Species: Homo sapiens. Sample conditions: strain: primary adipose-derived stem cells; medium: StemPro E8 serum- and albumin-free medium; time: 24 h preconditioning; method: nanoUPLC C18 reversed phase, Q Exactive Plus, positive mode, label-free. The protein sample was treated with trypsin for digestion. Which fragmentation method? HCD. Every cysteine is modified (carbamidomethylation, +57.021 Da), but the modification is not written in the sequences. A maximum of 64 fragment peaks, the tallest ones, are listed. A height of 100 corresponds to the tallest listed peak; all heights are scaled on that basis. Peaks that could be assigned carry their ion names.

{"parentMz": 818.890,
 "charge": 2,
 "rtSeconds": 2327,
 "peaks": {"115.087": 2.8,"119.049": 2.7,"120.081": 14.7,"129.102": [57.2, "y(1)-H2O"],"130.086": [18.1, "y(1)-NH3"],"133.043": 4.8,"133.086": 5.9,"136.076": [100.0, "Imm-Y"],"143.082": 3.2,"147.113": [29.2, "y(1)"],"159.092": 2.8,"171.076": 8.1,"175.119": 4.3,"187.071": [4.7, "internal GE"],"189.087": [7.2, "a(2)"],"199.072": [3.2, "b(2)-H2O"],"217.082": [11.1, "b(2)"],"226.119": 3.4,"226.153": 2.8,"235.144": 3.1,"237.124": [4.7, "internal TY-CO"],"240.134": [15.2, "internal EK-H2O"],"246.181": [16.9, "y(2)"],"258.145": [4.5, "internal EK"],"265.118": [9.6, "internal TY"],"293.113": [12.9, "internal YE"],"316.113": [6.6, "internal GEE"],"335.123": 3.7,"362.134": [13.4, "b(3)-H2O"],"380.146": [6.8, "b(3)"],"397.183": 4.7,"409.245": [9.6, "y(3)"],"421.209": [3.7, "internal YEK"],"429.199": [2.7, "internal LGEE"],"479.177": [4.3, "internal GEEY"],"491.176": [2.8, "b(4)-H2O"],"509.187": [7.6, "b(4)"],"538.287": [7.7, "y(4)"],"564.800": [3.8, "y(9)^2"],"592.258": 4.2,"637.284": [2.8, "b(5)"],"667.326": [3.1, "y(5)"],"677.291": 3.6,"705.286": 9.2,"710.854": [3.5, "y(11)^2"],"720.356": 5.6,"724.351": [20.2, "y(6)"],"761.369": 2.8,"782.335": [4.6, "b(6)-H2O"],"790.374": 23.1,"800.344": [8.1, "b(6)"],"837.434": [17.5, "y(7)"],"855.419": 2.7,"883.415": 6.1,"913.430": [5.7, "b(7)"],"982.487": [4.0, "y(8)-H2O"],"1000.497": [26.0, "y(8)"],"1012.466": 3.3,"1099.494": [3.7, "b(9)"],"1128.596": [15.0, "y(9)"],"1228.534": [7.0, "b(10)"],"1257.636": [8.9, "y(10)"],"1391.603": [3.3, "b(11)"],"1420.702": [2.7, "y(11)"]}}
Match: N[Deamidated]TYEKYLGEEYVK
Probability: 0.99
Not ruled out: n/a
PTMs: deamidation on N1
Chemical formula: C75H109N15O26
Monoisotopic mass: 1635.7668 Da
Protein: Serotransferrin (TF, P02787)
Residues: 664-676
Protein's organism: Homo sapiens
Order not shown by the fragments: N1-T2